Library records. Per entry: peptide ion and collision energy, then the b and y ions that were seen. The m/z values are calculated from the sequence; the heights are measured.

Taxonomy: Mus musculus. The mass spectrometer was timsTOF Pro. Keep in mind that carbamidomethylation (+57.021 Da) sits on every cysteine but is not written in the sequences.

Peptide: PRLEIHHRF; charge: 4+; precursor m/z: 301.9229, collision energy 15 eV
298.656: 43% y4++, 322.187: 34% y2, 355.198: 6% y5++, 367.245: 31% b3,
373.719: 88% b6++, 419.720: 44% y6++, 459.246: 92% y3, 476.262: 100% y7++,
496.288: 46% b4, 596.305: 30% y4, 609.372: 43% b5, 709.389: 40% y5,
746.431: 15% b6, 838.432: 27% y6

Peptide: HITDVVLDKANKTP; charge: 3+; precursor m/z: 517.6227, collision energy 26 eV
459.256: 58% y4, 467.225: 59% b4, 566.293: 52% b5, 603.828: 55% b11++,
658.388: 49% y6, 665.362: 100% b6, 667.875: 72% b12++, 707.401: 51% y13++,
718.399: 86% b13++, 773.415: 64% y7, 778.446: 23% b7, 886.499: 33% y8,
893.473: 47% b8, 1021.568: 12% b9, 1084.636: 26% y10, 1092.605: 29% b10

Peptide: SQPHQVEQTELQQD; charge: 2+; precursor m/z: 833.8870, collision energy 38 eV
503.246: 56% y4, 578.268: 50% b5, 677.337: 100% b6, 733.336: 12% y6,
806.379: 64% b7, 934.438: 43% b8, 1035.485: 19% b9

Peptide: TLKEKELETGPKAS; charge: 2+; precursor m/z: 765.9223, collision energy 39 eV
343.234: 72% b3, 402.235: 79% y4, 459.256: 37% y5, 472.277: 77% b4,
560.304: 57% y6, 600.372: 52% b5, 689.346: 79% y7, 729.414: 94% b6,
802.430: 25% y8, 842.498: 94% b7, 931.473: 35% y9, 971.541: 100% b8,
1059.568: 67% y10